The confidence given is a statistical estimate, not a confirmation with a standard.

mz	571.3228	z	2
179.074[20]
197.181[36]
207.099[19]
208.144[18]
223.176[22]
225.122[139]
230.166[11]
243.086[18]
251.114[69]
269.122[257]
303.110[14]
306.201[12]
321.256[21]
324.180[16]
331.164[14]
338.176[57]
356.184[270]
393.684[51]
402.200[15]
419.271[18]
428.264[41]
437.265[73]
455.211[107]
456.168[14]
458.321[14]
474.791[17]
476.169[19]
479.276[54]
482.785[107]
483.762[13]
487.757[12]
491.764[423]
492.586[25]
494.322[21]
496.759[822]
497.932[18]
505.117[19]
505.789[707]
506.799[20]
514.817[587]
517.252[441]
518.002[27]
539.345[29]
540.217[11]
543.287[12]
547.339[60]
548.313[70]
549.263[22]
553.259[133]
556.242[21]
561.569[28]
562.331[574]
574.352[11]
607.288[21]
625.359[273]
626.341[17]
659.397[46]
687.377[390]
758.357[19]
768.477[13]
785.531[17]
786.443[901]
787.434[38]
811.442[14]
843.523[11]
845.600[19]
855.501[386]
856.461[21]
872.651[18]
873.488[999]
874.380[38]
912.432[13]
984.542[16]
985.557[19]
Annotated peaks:
whole tag: 230.166
y3-H2O: 338.176
y3: 356.184
y4-H2O: 437.265
b8-H2O(2+): 496.759
b8(2+): 505.789
precursor-H2O(2+): 562.331
y6: 625.359
b5: 687.377
b6: 786.443
b6 isotope: 787.434
y8: 811.442
b7-H2O: 855.501
b7: 873.488
ID: [TMT6plex]-TADGIVSHL, probability 0.95
Mods: a TMT 6/10/11-plex tag on the N-terminus
Monoisotopic mass: 1140.6342 Da
Precursor error: -2.7 ppm
Share of listed intensity explained: 62%
Protein match: Protein disulfide-isomerase A3 (Pdia3, P11598)
Residues: 120-128
Taxon: Rattus norvegicus
Measured neutral mass: 1140.631 Da
Order not shown by the fragments: A2-D3, G4-I5

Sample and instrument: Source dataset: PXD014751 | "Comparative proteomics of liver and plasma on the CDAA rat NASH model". The sample derives from Rattus norvegicus. The sample: strain: Han Wistar (RjHan:WI); time: 12 weeks on diet; diet: CDAA and CSAA animals mixed in one TMT plex. Proteins were cut into peptides with trypsin. MS instrument: Orbitrap Fusion Lumos | fragmentation: CID.